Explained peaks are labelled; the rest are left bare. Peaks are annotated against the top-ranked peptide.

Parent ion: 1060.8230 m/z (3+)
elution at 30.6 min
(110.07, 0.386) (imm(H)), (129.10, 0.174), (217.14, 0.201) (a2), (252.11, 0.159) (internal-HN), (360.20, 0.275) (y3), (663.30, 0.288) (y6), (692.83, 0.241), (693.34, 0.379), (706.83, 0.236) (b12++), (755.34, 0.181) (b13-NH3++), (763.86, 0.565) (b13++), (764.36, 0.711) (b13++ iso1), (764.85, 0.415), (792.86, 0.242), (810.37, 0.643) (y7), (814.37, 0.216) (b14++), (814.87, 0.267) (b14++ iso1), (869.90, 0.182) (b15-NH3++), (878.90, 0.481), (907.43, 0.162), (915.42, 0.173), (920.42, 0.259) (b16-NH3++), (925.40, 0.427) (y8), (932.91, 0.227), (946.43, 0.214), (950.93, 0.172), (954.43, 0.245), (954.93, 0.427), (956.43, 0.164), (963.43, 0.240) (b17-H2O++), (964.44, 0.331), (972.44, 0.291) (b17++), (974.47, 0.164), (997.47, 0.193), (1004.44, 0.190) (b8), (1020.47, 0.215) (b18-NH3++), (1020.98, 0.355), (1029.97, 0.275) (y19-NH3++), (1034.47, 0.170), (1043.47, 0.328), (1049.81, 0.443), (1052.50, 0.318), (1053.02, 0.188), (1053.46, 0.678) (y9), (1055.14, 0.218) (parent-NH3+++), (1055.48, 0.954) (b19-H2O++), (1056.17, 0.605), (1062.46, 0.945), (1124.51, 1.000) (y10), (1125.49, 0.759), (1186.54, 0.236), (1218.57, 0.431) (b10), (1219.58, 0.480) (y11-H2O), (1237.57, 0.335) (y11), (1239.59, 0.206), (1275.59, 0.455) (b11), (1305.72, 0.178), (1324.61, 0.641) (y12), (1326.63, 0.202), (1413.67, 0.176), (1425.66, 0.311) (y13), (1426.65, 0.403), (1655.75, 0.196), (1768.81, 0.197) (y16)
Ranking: {"MLSNC(+57.02)RQNTLGHNTQTSIAQDFSSEQGR": "very high, 99%"}
Precursor error: -0.0 ppm | Explained intensity: 54% | Cleavages seen: 15 of 27 | Order not fixed by the main ion series: M1-N8, T9-L10, S23-E25, Q26-R28

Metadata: The spectra were recorded with HCD fragmentation. Material: synthetic peptides.